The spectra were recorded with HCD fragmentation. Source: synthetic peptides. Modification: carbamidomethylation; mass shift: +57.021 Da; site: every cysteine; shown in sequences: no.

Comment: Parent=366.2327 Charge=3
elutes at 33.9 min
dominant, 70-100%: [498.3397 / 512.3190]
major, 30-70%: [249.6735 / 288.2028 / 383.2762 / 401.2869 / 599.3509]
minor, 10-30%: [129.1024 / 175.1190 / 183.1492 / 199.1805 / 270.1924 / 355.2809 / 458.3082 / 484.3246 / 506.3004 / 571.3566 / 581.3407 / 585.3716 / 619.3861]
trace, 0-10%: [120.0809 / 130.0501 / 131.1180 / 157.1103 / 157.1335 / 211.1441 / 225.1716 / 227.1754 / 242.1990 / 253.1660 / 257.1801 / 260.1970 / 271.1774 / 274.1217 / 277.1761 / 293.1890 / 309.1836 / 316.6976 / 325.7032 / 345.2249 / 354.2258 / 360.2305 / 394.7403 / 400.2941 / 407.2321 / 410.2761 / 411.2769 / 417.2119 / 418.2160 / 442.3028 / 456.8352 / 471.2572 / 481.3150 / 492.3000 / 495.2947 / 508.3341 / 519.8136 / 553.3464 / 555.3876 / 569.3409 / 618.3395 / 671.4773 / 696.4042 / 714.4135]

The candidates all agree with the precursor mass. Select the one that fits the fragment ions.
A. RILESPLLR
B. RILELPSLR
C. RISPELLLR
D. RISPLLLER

A
Matched b and y ions: 13 for A, 8 for B, 5 for C and 2 for D.

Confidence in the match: 99%
Ion assignments: y1 at 175.12, int PL-CO at 183.15, int IL-CO at 199.18, int PL at 211.14, int IL at 227.18, a2 at 242.20, y4^2+ at 249.67, b2-NH3 at 253.17, b2 at 270.19, y2-NH3 at 271.18, y2 at 288.20, y5^2+ at 293.19, a3 at 355.28, parent-H2O^3+ at 360.23, b3 at 383.28, y3 at 401.29, y4-NH3 at 481.32, a4 at 484.32, b4-NH3 at 495.29, y4 at 498.34, b4 at 512.32, a5 at 571.36, b5-H2O at 581.34, y5 at 585.37, b5 at 599.35, b6 at 696.40, y6 at 714.41